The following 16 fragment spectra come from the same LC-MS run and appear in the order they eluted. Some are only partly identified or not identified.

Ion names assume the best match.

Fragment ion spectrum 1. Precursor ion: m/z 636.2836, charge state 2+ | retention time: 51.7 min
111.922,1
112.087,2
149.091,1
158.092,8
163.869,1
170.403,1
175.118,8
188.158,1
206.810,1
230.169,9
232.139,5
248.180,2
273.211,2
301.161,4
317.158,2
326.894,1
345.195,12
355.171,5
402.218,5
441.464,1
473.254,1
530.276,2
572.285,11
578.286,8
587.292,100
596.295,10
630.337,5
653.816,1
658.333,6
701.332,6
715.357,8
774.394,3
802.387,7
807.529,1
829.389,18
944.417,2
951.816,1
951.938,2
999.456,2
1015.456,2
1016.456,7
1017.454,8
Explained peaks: {"175.118": "y1", "232.139": "y2", "345.195": "b1", "402.218": "b2", "473.254": "b3", "530.276": "b4", "587.292": "b5", "658.333": "b6", "715.357": "b7", "802.387": "b8", "158.092": "y1-NH3", "301.161": "y3-H3PO4", "701.332": "y9-H3PO4", "829.389": "y11-H3PO4", "630.337": "a6", "774.394": "a8", "112.087": "imm. R-NH3", "230.169": "whole tag"}
Proposed sequence: (tmt)-DGAGGAGSAS(ph)GR
Posterior probability: 98%

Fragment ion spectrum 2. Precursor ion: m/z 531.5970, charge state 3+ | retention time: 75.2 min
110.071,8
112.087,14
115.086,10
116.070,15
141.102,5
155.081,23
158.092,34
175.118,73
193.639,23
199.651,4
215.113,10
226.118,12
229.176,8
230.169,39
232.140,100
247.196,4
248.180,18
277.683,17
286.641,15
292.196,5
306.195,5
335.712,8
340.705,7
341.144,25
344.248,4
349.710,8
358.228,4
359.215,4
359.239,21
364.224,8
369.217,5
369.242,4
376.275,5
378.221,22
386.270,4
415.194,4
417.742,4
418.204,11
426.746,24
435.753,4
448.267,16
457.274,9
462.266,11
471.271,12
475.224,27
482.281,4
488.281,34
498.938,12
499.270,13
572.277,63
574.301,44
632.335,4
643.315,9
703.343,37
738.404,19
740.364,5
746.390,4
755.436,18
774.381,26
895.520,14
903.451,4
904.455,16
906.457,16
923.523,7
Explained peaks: {"175.118": "y1", "232.140": "y2", "418.204": "y4", "475.224": "y5", "572.277": "y6", "286.641": "y6 2+", "643.315": "y7", "740.364": "y8", "386.270": "b1", "193.639": "b1 2+", "158.092": "y1-NH3", "215.113": "y2-NH3", "277.683": "b3-H3PO4 2+", "306.195": "b4-H3PO4 2+", "349.710": "b5-H3PO4 2+", "755.436": "b6-H3PO4", "378.221": "b6-H3PO4 2+", "426.746": "b7-H3PO4 2+", "923.523": "b8-H3PO4", "462.266": "b8-H3PO4 2+", "632.335": "b12-H3PO4 2+", "498.938": "precursor-H3PO4 3+", "155.081": "int(GP)", "226.118": "int(GPA)", "341.144": "int(PGAD)", "112.087": "imm. R-NH3", "230.169": "whole tag", "499.270": "precursor-H3PO4 3+ 13C"}
Proposed sequence: (tmt)-RVS(ph)GSGPAPGADGR
Posterior probability: 98%

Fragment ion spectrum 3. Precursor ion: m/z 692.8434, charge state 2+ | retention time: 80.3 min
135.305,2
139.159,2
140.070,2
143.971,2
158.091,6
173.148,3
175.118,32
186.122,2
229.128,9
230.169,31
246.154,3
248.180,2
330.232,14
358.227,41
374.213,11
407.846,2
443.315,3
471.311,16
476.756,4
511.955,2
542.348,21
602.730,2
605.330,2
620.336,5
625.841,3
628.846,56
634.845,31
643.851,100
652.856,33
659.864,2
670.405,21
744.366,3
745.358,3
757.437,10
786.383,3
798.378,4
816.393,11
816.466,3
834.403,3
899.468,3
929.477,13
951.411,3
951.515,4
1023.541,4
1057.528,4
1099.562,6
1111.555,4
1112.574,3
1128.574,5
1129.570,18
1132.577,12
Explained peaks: {"175.118": "y1", "246.154": "y2", "374.213": "y4", "358.227": "b1", "471.311": "b2", "542.348": "b3", "670.405": "b4", "757.437": "b5", "158.091": "y1-NH3", "229.128": "y2-NH3", "745.358": "y8-H3PO4", "816.393": "y9-H3PO4", "929.477": "y10-H3PO4", "330.232": "a1", "443.315": "a2", "643.851": "precursor-H3PO4 2+", "230.169": "whole tag"}
Proposed sequence: (tmt)-QLAQSSS(ph)GAAR
Posterior probability: 50%
Runners-up: (tmt)-QLAQSS(ph)SGAAR, 45%
The doubt is over which residue is modified.

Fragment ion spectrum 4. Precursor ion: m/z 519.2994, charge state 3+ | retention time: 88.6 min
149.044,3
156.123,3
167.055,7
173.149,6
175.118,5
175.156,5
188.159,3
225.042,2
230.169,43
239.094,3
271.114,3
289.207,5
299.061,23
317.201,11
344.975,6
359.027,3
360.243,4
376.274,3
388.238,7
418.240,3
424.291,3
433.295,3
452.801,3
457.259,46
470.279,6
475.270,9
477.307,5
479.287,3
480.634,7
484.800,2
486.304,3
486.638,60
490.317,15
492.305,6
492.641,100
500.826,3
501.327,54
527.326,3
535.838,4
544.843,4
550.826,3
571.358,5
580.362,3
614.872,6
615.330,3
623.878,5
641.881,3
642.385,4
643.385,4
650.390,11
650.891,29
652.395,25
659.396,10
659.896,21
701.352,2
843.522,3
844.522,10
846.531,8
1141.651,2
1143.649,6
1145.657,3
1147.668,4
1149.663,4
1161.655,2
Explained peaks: {"376.274": "y1", "433.295": "y2", "490.317": "y3", "424.291": "y4 2+", "452.801": "y5 2+", "501.327": "y6 2+", "317.201": "b1", "388.238": "b2", "535.838": "y7-H3PO4 2+", "571.358": "y8-H3PO4 2+", "457.259": "b3-H3PO4", "484.800": "b6-H3PO4 2+", "289.207": "a1", "360.243": "a2", "486.638": "precursor-H3PO4 3+", "230.169": "whole tag"}
Proposed sequence: (tmt)-SAS(ph)PGK(tmt)GGK(tmt)
Posterior probability: 99%

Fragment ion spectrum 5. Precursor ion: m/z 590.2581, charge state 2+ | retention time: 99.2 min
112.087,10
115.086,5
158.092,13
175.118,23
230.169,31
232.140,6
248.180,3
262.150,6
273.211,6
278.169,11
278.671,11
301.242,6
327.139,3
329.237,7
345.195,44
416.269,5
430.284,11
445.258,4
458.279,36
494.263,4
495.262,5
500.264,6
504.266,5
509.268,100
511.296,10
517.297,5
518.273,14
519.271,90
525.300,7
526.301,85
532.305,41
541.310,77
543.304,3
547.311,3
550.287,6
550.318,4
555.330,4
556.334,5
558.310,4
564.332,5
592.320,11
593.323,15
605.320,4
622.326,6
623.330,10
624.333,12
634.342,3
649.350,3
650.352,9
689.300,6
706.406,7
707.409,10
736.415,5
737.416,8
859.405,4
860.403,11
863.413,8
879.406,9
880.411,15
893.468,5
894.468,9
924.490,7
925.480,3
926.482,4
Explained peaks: {"175.118": "y1", "232.140": "y2", "329.237": "b1", "416.269": "b2", "547.311": "b3", "634.342": "b4", "158.092": "y1-NH3", "301.242": "a1", "112.087": "imm. R-NH3", "230.169": "whole tag"}
Proposed sequence: (tmt)-VSMSM(ox)S(ph)GR
Posterior probability: 75%
Runners-up: (tmt)-VSMS(ph)M(ox)SGR, 10%
The doubt is over which residue is modified.

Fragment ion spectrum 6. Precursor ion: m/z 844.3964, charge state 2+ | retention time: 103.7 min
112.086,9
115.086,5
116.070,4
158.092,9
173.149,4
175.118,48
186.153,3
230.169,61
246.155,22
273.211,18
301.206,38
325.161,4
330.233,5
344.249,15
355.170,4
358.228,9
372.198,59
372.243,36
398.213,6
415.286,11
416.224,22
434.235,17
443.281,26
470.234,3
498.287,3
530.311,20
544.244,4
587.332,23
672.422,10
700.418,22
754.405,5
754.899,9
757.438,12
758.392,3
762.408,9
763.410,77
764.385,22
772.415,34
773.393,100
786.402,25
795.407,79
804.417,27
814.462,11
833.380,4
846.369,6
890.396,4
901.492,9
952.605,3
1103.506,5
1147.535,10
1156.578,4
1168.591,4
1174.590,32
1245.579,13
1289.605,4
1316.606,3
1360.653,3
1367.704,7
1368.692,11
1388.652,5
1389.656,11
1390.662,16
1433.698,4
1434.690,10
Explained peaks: {"175.118": "y1", "246.155": "y2", "434.235": "y4", "301.206": "b1", "372.243": "b2", "443.281": "b3", "530.311": "b4", "587.332": "b5", "700.418": "b6", "757.438": "b7", "814.462": "b8", "901.492": "b9", "158.092": "y1-NH3", "416.224": "y4-H2O", "833.380": "y9-H3PO4", "890.396": "y10-H3PO4", "1147.535": "y13-H3PO4", "1289.605": "y15-H3PO4", "1156.578": "b12-H3PO4", "273.211": "a1", "344.249": "a2", "415.286": "a3", "672.422": "a6", "795.407": "precursor-H3PO4 2+", "112.086": "imm. R-NH3", "230.169": "whole tag"}
Proposed sequence: (tmt)-AAASGLGGST(ph)GDTSAR
Posterior probability: 50%
Runners-up: (tmt)-AAASGLGGSTGDT(ph)SAR, 30%; (tmt)-AAASGLGGSTGDTS(ph)AR, 15%
The doubt is over which residue is modified.

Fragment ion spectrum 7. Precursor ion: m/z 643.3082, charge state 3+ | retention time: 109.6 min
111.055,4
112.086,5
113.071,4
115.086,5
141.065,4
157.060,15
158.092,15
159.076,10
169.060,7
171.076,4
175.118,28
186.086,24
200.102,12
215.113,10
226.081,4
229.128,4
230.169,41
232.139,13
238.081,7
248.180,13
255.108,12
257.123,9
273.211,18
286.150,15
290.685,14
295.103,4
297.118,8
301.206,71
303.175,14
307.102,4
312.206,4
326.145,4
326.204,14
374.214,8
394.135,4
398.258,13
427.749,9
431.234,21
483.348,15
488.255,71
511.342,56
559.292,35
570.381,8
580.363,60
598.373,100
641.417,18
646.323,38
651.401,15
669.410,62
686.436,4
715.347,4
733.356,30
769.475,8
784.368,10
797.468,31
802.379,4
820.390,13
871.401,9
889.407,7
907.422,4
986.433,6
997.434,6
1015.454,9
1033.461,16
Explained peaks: {"175.118": "y1", "232.139": "y2", "303.175": "y3", "374.214": "y4", "431.234": "y5", "488.255": "y6", "559.292": "y7", "646.323": "y8", "733.356": "y9", "820.390": "y10", "907.422": "y11", "301.206": "b1", "398.258": "b2", "511.342": "b3", "598.373": "b4", "669.410": "b5", "797.468": "b6", "158.092": "y1-NH3", "215.113": "y2-NH3", "286.150": "y3-NH3", "715.347": "y9-H2O", "802.379": "y10-H2O", "889.407": "y11-H2O", "1033.461": "y13-H3PO4", "580.363": "b4-H2O", "651.401": "b5-H2O", "273.211": "a1", "483.348": "a3", "570.381": "a4", "641.417": "a5", "769.475": "a6", "141.065": "int(SA-H2O)", "159.076": "int(SA)", "186.086": "int(QG)", "200.102": "int(AQ)", "257.123": "int(AQG)", "112.086": "imm. R-NH3", "230.169": "whole tag"}
Proposed sequence: (tmt)-APLSAQGS(ph)SSSSAGGAAGR
Posterior probability: 80%
Runners-up: (tmt)-APLSAQGSS(ph)SSSAGGAAGR, 15%
The doubt is over which residue is modified.

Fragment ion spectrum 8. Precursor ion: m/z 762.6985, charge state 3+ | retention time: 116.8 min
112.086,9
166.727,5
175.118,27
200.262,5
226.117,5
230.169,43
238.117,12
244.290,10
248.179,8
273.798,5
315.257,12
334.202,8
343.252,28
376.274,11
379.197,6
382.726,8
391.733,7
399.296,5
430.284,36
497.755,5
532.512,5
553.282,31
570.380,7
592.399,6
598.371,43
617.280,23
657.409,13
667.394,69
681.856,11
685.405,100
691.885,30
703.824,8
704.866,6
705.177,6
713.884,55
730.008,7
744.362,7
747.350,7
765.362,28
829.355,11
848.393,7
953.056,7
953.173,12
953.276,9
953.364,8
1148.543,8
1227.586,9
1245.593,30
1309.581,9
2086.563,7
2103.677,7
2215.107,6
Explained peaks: {"175.118": "y1", "617.280": "y5", "829.355": "y7", "343.252": "b1", "430.284": "b2", "598.371": "b4", "685.405": "b5", "553.282": "y5-CH4SO", "765.362": "y7-CH4SO", "1309.581": "y13-H3PO4", "703.824": "y14-H3PO4 2+", "667.394": "b5-H2O", "315.257": "a1", "570.380": "a4", "657.409": "a5", "379.197": "int(SPPP)", "112.086": "imm. R-NH3", "230.169": "whole tag"}
Proposed sequence: (tmt)-ISPASPPPSAAAT(ph)PDHSM(ox)AR
Posterior probability: 65%
Runners-up: (tmt)-ISPASPPPS(ph)AAATPDHSM(ox)AR, 25%; anything else, 10%
The doubt is over which residue is modified.

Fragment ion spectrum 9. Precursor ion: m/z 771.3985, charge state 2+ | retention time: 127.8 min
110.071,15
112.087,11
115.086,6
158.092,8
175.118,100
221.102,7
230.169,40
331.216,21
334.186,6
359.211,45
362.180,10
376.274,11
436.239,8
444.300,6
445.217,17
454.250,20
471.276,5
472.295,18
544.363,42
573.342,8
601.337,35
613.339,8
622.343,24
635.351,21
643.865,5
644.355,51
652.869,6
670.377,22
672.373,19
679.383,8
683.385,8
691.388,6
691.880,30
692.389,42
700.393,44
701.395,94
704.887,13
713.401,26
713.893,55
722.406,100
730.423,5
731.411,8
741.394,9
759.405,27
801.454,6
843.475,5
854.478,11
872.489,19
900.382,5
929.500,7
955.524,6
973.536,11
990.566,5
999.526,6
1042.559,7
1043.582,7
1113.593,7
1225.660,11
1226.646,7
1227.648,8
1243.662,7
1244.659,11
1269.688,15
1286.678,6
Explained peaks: {"175.118": "y1", "331.216": "y2", "359.211": "b1", "472.295": "b2", "601.337": "b3", "672.373": "b4", "759.405": "b5", "872.489": "b6", "973.536": "b7", "158.092": "y1-NH3", "471.276": "y4-H3PO4", "843.475": "y8-H3PO4", "741.394": "b5-H2O", "854.478": "b6-H2O", "955.524": "b7-H2O", "1042.559": "b8-H3PO4", "1113.593": "b9-H3PO4", "1269.688": "b10-H3PO4", "635.351": "b10-H3PO4 2+", "444.300": "a2", "573.342": "a3", "731.411": "a5", "722.406": "precursor-H3PO4 2+", "112.087": "imm. R-NH3", "230.169": "whole tag"}
Proposed sequence: (tmt)-ELEASLTS(ph)ARR
Posterior probability: 98%

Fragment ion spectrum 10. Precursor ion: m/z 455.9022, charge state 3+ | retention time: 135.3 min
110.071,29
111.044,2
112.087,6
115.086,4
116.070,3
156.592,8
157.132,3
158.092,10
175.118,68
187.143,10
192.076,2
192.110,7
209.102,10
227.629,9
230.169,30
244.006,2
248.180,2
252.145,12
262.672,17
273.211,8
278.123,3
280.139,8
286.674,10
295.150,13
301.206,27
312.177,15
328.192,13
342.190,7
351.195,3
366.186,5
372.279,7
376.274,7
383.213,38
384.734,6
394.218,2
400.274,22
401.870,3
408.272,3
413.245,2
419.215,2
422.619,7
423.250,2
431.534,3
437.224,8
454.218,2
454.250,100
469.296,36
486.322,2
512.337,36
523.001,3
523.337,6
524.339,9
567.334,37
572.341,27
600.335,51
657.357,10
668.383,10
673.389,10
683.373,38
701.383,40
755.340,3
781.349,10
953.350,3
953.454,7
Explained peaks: {"175.118": "y1", "312.177": "y2", "156.592": "y2 2+", "383.213": "y3", "192.110": "y3 2+", "454.250": "y4", "227.629": "y4 2+", "567.334": "y5", "668.383": "y6", "301.206": "b1", "400.274": "b2", "158.092": "y1-NH3", "295.150": "y2-NH3", "366.186": "y3-NH3", "437.224": "y4-NH3", "469.296": "b3-H3PO4", "600.335": "b4-H3PO4", "701.383": "b5-H3PO4", "781.349": "b5-H2O", "273.211": "a1", "372.279": "a2", "209.102": "int(AH)", "280.139": "int(AAH)", "110.071": "imm. H", "112.087": "imm. R-NH3", "230.169": "whole tag"}
Proposed sequence: (tmt)-AVS(ph)MTLAAHR
Posterior probability: 99%

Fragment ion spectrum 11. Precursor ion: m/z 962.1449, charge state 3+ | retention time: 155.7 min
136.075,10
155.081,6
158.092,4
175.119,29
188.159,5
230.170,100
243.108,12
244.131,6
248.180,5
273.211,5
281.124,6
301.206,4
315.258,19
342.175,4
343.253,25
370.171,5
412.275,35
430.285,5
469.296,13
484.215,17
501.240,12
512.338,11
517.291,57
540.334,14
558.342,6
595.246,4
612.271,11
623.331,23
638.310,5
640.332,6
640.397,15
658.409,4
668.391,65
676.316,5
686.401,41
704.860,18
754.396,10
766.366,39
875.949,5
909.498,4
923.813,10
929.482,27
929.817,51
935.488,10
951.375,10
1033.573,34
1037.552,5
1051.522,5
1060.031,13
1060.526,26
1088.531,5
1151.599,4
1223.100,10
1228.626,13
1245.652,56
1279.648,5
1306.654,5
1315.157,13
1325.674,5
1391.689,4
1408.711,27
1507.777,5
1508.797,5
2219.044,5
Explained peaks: {"175.119": "y1", "676.316": "y5", "1033.573": "y6", "517.291": "y6 2+", "1245.652": "y8", "623.331": "y8 2+", "1408.711": "y9", "704.860": "y9 2+", "1507.777": "y10", "754.396": "y10 2+", "1060.031": "y17 2+", "343.253": "b1", "638.310": "b4", "766.366": "b5", "158.092": "y1-NH3", "1228.626": "y8-NH3", "1391.689": "y9-NH3", "1051.522": "y17-NH3 2+", "412.275": "b2-H3PO4", "469.296": "b3-H3PO4", "540.334": "b4-H3PO4", "668.391": "b5-H3PO4", "909.498": "b8-H3PO4", "1037.552": "b10-H3PO4", "1151.599": "b11-H3PO4", "1279.648": "b12-H3PO4", "1306.654": "b21-H3PO4 2+", "315.258": "a1", "929.482": "precursor-H3PO4 3+", "155.081": "int(PG)", "243.108": "int(NQ)", "342.175": "int(NQV)", "370.171": "int(QPGS)", "484.215": "int(PGSGAN)", "136.075": "imm. Y", "230.170": "whole tag", "929.817": "precursor-H3PO4 3+ 13C", "1060.526": "y17 2+ 13C"}
Proposed sequence: (tmt)-IS(ph)GAQPGSGANQVYPDK(tmt)QNMQR
Posterior probability: 99%

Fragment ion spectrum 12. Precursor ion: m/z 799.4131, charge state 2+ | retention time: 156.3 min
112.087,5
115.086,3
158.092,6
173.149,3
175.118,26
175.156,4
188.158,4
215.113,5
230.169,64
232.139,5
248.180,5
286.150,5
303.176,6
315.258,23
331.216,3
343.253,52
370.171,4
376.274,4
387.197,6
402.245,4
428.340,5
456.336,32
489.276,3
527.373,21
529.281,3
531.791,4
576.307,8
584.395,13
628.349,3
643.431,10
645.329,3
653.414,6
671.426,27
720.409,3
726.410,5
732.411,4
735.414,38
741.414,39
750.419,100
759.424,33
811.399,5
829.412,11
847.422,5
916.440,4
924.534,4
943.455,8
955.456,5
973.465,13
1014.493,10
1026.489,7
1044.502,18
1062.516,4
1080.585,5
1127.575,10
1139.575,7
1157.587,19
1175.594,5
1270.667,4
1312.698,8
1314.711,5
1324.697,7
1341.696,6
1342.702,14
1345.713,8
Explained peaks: {"175.118": "y1", "232.139": "y2", "303.176": "y3", "402.245": "y4", "489.276": "y5", "576.307": "y6", "343.253": "b1", "456.336": "b2", "527.373": "b3", "584.395": "b4", "671.426": "b5", "158.092": "y1-NH3", "215.113": "y2-NH3", "286.150": "y3-NH3", "645.329": "y7-H3PO4", "829.412": "y9-H3PO4", "916.440": "y10-H3PO4", "973.465": "y11-H3PO4", "1044.502": "y12-H3PO4", "1157.587": "y13-H3PO4", "653.414": "b5-H2O", "924.534": "b8-H3PO4", "315.258": "a1", "428.340": "a2", "643.431": "a5", "750.419": "precursor-H3PO4 2+", "112.087": "imm. R-NH3", "230.169": "whole tag"}
Proposed sequence: (tmt)-LLAGSPSS(ph)SSVAGR
Posterior probability: 65%
Runners-up: (tmt)-LLAGSPS(ph)SSSVAGR, 20%; (tmt)-LLAGS(ph)PSSSSVAGR, 10%
The doubt is over which residue is modified.

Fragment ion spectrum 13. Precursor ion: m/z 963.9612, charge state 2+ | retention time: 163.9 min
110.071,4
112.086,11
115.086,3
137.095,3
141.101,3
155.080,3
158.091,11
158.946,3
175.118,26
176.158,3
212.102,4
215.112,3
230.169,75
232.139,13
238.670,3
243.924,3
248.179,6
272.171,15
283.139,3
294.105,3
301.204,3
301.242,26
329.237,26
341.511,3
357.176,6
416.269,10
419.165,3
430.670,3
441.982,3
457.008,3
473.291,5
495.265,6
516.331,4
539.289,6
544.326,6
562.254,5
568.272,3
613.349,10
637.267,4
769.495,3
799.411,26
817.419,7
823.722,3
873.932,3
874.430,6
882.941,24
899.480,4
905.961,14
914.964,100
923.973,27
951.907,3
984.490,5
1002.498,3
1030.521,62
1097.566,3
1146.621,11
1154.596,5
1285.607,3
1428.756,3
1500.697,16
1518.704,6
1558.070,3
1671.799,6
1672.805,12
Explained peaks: {"175.118": "y1", "232.139": "y2", "562.254": "y6", "1030.521": "y12", "329.237": "b1", "416.269": "b2", "473.291": "b3", "544.326": "b4", "158.091": "y1-NH3", "215.112": "y2-NH3", "1285.607": "y15-H3PO4", "1500.697": "y18-H3PO4", "613.349": "b5-H3PO4", "799.411": "b7-H3PO4", "984.490": "b10-H3PO4", "1097.566": "b11-H3PO4", "1154.596": "b12-H3PO4", "301.242": "a1", "516.331": "a4", "914.964": "precursor-H3PO4 2+", "112.086": "imm. R-NH3", "230.169": "whole tag"}
Proposed sequence: (tmt)-VSGAS(ph)ADGAGLGLGGSEGR
Posterior probability: 99%

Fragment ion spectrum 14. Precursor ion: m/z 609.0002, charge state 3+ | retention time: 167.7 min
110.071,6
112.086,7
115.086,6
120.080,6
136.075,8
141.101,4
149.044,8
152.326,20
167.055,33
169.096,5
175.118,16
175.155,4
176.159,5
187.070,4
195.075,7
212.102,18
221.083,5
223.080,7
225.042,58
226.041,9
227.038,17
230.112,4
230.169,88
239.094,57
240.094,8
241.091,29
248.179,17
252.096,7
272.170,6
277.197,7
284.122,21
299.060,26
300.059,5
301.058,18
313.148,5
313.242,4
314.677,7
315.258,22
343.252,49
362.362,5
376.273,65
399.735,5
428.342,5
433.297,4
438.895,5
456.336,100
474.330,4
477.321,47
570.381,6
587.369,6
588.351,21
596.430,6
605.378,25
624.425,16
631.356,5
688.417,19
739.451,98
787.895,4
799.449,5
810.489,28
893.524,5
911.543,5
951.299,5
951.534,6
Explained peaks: {"376.273": "y1", "477.321": "y2", "605.378": "y3", "343.252": "b1", "456.336": "b2", "624.425": "b4", "739.451": "b5", "810.489": "b6", "911.543": "b7", "587.369": "y3-H2O", "588.351": "y3-NH3", "688.417": "y4-H3PO4", "893.524": "b7-H2O", "315.258": "a1", "428.342": "a2", "596.430": "a4", "141.101": "int(PA-CO)", "169.096": "int(PA)", "187.070": "int(AD)", "212.102": "int(TQ-H2O)", "230.112": "int(TQ)", "284.122": "int(PAD)", "230.169": "whole tag"}
Proposed sequence: (tmt)-ILPADATQT(ph)QTK(tmt)
Posterior probability: 95%

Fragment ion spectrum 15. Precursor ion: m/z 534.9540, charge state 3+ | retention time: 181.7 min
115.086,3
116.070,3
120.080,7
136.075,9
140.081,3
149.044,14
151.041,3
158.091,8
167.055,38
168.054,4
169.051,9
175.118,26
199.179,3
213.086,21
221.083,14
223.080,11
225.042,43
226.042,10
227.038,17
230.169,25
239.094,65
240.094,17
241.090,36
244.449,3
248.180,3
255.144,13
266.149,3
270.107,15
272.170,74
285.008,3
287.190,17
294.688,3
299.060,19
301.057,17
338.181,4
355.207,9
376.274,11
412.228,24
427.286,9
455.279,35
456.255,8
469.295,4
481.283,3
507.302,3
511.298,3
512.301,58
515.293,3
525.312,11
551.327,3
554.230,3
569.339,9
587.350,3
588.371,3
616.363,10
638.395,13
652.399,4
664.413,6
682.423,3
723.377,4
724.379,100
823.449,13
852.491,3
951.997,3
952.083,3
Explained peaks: {"175.118": "y1", "272.170": "y2", "554.230": "y4", "287.190": "b1", "455.279": "b3", "512.301": "b4", "724.379": "b6", "823.449": "b7", "158.091": "y1-NH3", "255.144": "y2-NH3", "355.207": "y3-H3PO4", "456.255": "y4-H3PO4", "569.339": "y5-H3PO4", "682.423": "y6-H3PO4", "427.286": "a3", "213.086": "int(PD)", "270.107": "int(GPD)", "230.169": "whole tag"}
Proposed sequence: (tmt)-GPAGPDVLLTT(ph)PR
Posterior probability: 95%

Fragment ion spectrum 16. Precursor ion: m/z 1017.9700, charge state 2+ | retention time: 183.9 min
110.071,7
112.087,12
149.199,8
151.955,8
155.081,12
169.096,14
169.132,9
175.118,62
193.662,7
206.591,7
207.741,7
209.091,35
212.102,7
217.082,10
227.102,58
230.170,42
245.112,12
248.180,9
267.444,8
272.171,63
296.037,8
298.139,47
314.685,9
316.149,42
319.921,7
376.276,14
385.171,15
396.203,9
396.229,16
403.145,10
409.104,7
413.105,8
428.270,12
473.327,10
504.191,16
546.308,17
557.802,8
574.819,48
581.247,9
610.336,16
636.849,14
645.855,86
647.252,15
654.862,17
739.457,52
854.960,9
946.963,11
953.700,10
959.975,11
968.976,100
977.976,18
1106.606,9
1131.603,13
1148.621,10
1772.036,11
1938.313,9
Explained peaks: {"175.118": "y1", "272.171": "y2", "428.270": "y3", "739.457": "y6", "245.112": "b2", "316.149": "b3", "647.252": "b6", "546.308": "y9-H3PO4 2+", "1148.621": "y10-H3PO4", "574.819": "y10-H3PO4 2+", "610.336": "y11-H3PO4 2+", "645.855": "y12-H3PO4 2+", "227.102": "b2-H2O", "298.139": "b3-H2O", "385.171": "b4-H2O", "968.976": "precursor-H3PO4 2+", "155.081": "int(GP)", "217.082": "int(SE)", "403.145": "int(ASED)", "112.087": "imm. R-NH3"}
Proposed sequence: (ac)-TTASEDAAGPWS(ph)PTLRPR
Posterior probability: 98%

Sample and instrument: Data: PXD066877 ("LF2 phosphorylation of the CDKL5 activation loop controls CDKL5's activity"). The sample was prepared from Chlamydomonas reinhardtii. The study asks how the kinase CDKL5 (LF5) is activated by LF2 and how its loss changes cilia in Chlamydomonas. Purified flagella from wild type and lf5 mutant cells, along with CDKL5 mutant and rescued strains, were compared by TMT-labelled proteomics and phosphoproteomics. Each run holds a TMT mix of several strains. Sample conditions: method: TMT 6-plex, Q Exactive Plus. enzyme=trypsin. For these spectra the fragmentation method was HCD.